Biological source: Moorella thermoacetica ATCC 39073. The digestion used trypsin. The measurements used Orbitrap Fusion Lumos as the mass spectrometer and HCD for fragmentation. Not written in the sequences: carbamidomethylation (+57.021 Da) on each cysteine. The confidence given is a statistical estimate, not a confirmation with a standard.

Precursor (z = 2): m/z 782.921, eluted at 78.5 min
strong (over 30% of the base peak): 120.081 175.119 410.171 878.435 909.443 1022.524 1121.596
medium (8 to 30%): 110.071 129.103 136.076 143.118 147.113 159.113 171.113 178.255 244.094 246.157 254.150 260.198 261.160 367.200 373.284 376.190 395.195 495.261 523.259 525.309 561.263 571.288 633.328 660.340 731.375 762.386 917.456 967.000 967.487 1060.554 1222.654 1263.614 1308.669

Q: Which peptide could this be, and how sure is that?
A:
1. GITATVIFESSAVNR (confidence 0.99)

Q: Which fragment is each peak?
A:
m/z 175.12: y1
m/z 633.33: y6
m/z 762.39: y7
m/z 909.44: y8
m/z 1022.52: y9
m/z 1121.60: y10
m/z 1222.65: y11
m/z 171.11: b2
m/z 254.15: b3-H2O
m/z 525.31: b6-H2O
m/z 143.12: a2
m/z 120.08: imm(F)